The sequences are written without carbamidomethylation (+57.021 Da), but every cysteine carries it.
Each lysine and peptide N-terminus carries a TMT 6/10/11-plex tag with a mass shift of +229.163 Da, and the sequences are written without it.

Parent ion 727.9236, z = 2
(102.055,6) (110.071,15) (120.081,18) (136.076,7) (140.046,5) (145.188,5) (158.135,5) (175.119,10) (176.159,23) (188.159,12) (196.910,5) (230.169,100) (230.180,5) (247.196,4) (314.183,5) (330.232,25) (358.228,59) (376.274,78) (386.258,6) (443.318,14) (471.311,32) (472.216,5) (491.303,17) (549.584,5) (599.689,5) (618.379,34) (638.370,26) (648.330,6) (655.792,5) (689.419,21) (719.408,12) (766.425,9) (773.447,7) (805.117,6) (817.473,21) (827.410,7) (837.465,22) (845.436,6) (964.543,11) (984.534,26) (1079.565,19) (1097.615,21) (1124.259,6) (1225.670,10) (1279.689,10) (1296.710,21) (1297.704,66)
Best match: QLFAQFDK, probability 0.99
Formula: C63[13C]8H109N13[15N]2O17
Monoisotopic mass: 1453.8335 Da
Precursor error: -0.6 ppm
Organism: Nematostella vectensis
Assigned peaks: 120.081 is immonium F, 230.169 is intact tag, 330.232 is a1+, 358.228 is b1+, 376.274 is y1+, 443.318 is a2+, 471.311 is b2+, 491.303 is y2+, 618.379 is b3+, 638.370 is y3+, 689.419 is b4+, 719.408 is precursor-NH3++, 766.425 is y4+, 817.473 is b5+, 837.465 is y5+, 964.543 is b6+, 984.534 is y6+, 1079.565 is b7+, 1097.615 is y7+

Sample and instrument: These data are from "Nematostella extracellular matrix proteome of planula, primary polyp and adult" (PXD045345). The sample under study is from Nematostella vectensis. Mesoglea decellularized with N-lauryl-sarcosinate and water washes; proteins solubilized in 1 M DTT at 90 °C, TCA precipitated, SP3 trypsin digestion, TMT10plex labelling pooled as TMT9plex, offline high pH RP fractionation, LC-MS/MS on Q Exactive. The protease here was trypsin. MS instrument: Q Exactive.